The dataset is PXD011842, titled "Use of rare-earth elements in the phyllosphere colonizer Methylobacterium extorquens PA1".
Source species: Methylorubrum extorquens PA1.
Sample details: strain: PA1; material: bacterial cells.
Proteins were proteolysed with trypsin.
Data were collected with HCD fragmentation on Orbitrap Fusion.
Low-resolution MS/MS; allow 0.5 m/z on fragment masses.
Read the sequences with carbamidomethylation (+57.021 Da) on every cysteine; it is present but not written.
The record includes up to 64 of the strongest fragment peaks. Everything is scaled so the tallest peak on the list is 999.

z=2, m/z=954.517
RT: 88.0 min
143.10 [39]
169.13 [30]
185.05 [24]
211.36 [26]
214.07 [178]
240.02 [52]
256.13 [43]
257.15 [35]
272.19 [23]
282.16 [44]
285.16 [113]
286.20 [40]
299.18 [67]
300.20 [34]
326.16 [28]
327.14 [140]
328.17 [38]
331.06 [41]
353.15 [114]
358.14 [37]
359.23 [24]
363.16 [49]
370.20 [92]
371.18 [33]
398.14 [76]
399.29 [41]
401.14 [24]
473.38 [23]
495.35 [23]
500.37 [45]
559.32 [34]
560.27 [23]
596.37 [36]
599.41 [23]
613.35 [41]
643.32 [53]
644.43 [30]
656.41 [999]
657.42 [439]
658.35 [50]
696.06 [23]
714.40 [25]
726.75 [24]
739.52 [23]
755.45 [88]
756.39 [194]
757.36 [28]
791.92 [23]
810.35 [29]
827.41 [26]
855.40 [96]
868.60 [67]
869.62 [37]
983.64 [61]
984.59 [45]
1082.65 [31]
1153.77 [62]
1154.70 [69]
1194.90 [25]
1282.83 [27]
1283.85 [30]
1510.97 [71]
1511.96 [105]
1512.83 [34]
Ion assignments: y6 656.41 | y6+i 657.42 | y14²⁺ 756.39 | b3 214.07 | b4 327.14 | a5 370.20 | b8 or y7 755.45 | b5 398.14 | y14 1510.97 | y8 868.60 | a4 299.18 | y9 983.64 | y3 363.16 | y9+i 984.59 | b2 143.10 | y8+i 869.62 | y5 559.32 | y12 1282.83 | b6 495.35
Candidate: AAALAPMEGLDLVPPVTSR (0.99)
Modifications: none | Share of listed intensity explained: 60% | Cleavages seen: 11 of 18 | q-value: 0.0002 | Organism: Methylorubrum extorquens